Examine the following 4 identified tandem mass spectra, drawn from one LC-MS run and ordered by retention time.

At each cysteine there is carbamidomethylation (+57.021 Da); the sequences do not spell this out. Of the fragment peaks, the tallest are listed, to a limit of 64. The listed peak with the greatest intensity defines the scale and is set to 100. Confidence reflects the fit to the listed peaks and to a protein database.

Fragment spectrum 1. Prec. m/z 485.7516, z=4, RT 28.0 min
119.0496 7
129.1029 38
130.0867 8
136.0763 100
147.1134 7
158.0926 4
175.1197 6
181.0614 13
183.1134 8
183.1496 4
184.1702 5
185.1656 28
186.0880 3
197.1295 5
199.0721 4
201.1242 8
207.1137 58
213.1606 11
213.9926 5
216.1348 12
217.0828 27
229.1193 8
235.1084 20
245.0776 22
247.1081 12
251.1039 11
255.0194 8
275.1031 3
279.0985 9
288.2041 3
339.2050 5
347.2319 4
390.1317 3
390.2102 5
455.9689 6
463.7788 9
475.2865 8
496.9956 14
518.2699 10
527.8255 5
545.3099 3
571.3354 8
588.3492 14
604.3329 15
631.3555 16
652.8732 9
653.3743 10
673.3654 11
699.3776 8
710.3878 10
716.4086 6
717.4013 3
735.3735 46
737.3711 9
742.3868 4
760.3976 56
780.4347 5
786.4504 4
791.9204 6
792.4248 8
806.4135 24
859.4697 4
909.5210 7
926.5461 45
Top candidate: IDEYDYSKPIQGQQKK - 99%
Backbone bonds with an ion: 10 of 15
Assignments: 129.1029 y1-H2O; 130.0867 y1-NH3; 136.0763 Y immonium; 147.1134 y1; 201.1242 a2; 229.1193 b2; 339.2050 internal-PIQ; 463.7788 y8²⁺; 527.8255 y9²⁺; 571.3354 y10²⁺; 588.3492 y5; 652.8732 y11²⁺; 653.3743 y11²⁺ M+1; 699.3776 y6-NH3; 710.3878 y12²⁺; 716.4086 y6; 791.9204 y13²⁺; 792.4248 y13²⁺ M+1; 909.5210 y8-NH3; 926.5461 y8

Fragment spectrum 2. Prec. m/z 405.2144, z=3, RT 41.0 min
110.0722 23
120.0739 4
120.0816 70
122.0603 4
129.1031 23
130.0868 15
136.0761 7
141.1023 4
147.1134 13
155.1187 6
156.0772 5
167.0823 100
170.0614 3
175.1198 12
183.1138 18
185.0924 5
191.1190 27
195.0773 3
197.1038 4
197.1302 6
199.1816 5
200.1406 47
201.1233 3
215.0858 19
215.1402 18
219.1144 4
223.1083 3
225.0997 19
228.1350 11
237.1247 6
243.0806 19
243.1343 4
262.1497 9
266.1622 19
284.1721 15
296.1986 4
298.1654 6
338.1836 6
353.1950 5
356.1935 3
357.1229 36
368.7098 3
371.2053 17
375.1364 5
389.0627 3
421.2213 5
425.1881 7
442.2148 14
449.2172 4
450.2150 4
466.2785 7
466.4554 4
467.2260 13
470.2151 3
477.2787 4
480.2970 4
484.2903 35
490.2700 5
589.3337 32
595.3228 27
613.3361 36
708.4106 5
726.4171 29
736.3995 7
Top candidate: EMNILELSHK - 99%
Backbone bonds with an ion: 8 of 9
Assignments: 110.0722 H immonium; 129.1031 y1-H2O; 130.0868 y1-NH3; 147.1134 y1; 243.0806 b2-H2O; 266.1622 y2-H2O; 284.1721 y2; 298.1654 y5-H2O²⁺; 338.1836 internal-LSH; 353.1950 y3-H2O; 357.1229 b3-H2O; 371.2053 y3; 375.1364 b3; 466.2785 y4-H2O; 467.2260 internal-ELSH; 470.2151 b4-H2O; 477.2787 y8²⁺; 484.2903 y4; 595.3228 y5-H2O; 613.3361 y5; 708.4106 y6-H2O; 726.4171 y6

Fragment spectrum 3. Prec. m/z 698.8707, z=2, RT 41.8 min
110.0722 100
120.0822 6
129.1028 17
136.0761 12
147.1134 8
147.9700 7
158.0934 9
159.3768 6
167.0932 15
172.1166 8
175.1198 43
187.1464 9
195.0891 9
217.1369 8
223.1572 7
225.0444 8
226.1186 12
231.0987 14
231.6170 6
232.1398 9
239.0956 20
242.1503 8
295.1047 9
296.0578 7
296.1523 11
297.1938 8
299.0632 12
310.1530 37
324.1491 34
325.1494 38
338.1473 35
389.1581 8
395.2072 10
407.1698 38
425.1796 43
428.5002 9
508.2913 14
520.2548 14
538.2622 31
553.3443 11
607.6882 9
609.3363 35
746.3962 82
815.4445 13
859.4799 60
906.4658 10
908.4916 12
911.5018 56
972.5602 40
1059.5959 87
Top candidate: [+42.0106]-TGHSLLHTLYGR - 99%
Backbone bonds with an ion: 9 of 11
Assignments: 110.0722 H immonium; 136.0761 Y immonium; 158.0934 y1-NH3; 167.0932 internal-GH-CO; 175.1198 y1; 195.0891 internal-GH; 232.1398 y2; 310.1530 a3; 338.1473 b3; 395.2072 y3; 407.1698 b4-H2O; 425.1796 b4; 508.2913 y4; 520.2548 b5-H2O; 538.2622 b5; 609.3363 y5; 746.3962 y6; 859.4799 y7; 972.5602 y8; 1059.5959 y9

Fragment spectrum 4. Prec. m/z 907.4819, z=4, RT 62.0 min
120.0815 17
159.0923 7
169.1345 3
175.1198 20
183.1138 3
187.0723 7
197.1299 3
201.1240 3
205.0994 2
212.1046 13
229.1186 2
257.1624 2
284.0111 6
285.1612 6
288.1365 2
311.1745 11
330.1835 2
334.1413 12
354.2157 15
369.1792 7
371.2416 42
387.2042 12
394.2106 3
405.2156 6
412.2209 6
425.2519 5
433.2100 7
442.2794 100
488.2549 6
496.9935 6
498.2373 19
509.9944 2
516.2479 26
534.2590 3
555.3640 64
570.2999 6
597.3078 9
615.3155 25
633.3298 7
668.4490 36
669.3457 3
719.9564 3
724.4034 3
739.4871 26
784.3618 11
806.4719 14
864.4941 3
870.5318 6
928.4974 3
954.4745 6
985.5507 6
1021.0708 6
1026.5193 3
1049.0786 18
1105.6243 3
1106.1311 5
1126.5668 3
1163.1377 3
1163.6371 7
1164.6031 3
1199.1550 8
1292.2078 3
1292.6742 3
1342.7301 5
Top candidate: EGFVTVPNVTWADIGALEDIREELTMAILAPVR as its M+1 isotope - 90%
Backbone bonds with an ion: 17 of 32
Assignments: 120.0815 F immonium; 159.0923 W immonium; 169.1345 internal-VP-CO; 175.1198 y1; 183.1138 internal-VT-H2O; 187.0723 b2; 197.1299 internal-VP; 201.1240 internal-VT; 205.0994 internal-GF; 212.1046 internal-PN; 229.1186 internal-DI; 257.1624 y2-NH3; 288.1365 internal-TW; 311.1745 internal-VPN; 334.1413 b3; 354.2157 y3-NH3; 371.2416 y3; 387.2042 internal-VTW; 405.2156 a4; 412.2209 internal-TVPN; 425.2519 y4-NH3; 433.2100 b4; 442.2794 y4; 516.2479 b5-H2O; 534.2590 b5; 555.3640 y5; 615.3155 b6-H2O; 633.3298 b6; 668.4490 y6; 739.4871 y7; 806.4719 y14²⁺; 870.5318 y8; 928.4974 y16²⁺; 1049.0786 y19²⁺; 1105.6243 y20²⁺; 1106.1311 y20²⁺ M+1; 1163.1377 y21²⁺; 1163.6371 y21²⁺ M+1

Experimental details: Biological source: Homo sapiens. Proteins were digested with trypsin. The data were collected using HCD fragmentation.